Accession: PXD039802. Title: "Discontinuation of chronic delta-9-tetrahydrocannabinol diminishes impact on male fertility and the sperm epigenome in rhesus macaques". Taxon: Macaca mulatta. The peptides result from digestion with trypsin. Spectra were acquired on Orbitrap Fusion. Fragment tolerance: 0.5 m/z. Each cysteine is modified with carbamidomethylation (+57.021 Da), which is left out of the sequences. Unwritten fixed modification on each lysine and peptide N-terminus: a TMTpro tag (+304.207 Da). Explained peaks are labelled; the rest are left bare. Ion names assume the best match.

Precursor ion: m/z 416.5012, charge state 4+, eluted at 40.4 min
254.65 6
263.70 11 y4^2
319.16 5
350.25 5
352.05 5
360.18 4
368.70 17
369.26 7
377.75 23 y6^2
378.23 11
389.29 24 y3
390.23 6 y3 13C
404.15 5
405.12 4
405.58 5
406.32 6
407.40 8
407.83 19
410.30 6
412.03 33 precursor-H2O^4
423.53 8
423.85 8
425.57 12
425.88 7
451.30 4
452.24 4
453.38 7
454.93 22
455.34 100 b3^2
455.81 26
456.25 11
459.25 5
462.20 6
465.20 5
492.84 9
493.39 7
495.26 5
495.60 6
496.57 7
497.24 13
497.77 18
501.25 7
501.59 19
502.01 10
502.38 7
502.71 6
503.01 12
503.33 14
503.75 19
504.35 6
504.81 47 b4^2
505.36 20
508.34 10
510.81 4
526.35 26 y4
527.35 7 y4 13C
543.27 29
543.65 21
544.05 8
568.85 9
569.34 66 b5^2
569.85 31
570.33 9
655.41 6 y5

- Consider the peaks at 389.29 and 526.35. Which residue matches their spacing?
  Here the gap is 137.06, a match for histidine (H) with its residue mass of 137.06.

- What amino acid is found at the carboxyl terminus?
  Arginine [R].

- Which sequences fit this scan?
  KGDVEHTIR, 0.99

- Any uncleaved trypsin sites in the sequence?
  Missed cleavage count: 1; located after K1.

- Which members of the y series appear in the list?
  y3, y4, y5 and y6.

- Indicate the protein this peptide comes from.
  GMP reductase (GMPR2, F7FJQ6), residues 316 to 324.

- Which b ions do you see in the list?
  b3, b4 and b5.